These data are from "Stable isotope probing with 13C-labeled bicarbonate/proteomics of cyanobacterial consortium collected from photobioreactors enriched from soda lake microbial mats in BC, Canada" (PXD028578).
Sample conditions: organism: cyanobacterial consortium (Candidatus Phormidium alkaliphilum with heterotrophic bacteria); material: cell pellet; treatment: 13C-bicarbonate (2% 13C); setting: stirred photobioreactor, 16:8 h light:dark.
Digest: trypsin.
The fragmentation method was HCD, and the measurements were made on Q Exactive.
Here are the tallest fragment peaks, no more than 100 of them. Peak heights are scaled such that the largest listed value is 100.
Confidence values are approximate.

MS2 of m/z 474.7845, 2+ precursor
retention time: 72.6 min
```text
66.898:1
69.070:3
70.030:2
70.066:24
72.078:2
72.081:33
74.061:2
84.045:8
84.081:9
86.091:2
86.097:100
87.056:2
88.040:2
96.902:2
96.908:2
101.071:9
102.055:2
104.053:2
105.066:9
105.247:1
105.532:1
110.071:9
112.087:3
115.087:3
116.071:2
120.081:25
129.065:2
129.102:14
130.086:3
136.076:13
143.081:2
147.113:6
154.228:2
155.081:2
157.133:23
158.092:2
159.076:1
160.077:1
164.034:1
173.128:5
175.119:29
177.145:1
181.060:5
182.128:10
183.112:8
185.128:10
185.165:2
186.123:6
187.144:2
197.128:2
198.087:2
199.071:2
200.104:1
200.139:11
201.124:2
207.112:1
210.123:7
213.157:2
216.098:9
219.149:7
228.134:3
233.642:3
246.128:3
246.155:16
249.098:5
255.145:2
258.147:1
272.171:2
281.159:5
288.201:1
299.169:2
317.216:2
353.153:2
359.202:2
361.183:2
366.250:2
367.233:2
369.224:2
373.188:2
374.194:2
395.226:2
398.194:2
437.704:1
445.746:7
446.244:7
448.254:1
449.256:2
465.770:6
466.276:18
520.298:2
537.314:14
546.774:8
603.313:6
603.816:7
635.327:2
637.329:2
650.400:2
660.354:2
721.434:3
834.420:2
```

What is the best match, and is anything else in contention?
QVAIAPPPR - almost certain, 99%

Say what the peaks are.
Imm-P (70.066) | Imm-V (72.081) | Imm-Q-NH3 (84.045) | Imm-L/I (86.097) | a1 (101.071) | Imm-R-NH3 (112.087) | AI-CO internal (157.133) | y1-NH3 (158.092) | y1 (175.119) | AI internal (185.128) | a2 (200.139) | b2-H2O (210.123) | b2 (228.134) | y4++ (233.642) | y2-NH3 (255.145) | y2 (272.171) | b3-H2O (281.159) | b3 (299.169) | y3 (369.224) | b4-NH3 (395.226) | y4 (466.276) | y5 (537.314) | y6 (650.400) | y7 (721.434)

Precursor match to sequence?
-0.8 ppm, based on a calculated m/z of 474.7849.

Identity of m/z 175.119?
The m/z 175.119 peak is y1, meaning the last residue (R), charge 1+.

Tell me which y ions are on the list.
y1, y2, y3, y4, y5, y6 and y7.

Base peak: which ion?
m/z 86.097 = Imm-L/I; the immonium ion of leucine or isoleucine.